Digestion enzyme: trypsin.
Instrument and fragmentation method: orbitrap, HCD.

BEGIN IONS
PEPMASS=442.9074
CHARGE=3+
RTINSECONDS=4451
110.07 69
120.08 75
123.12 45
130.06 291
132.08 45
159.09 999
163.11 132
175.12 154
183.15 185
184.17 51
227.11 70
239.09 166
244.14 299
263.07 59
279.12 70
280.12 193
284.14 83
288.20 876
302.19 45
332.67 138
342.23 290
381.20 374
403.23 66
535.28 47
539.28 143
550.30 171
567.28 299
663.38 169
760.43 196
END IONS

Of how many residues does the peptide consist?
10 residues long.

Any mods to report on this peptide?
Modifications to report: none.

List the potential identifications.
SRHWPLFDLR
P(correct): 99%

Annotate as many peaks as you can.
110.07 is immonium H; 120.08 is immonium F; 159.09 is immonium W; 175.12 is y1; 227.11 is b2-NH3; 244.14 is b2; 284.14 is b4 2+; 288.20 is y2; 332.67 is b5 2+; 381.20 is b3; 403.23 is y3; 539.28 is a4; 550.30 is y4; 567.28 is b4; 663.38 is y5; 760.43 is y6

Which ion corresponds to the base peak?
m/z 159.09 is labelled immonium W, which refers to the immonium ion of tryptophan.

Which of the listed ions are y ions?
y1, y2, y3, y4, y5 and y6.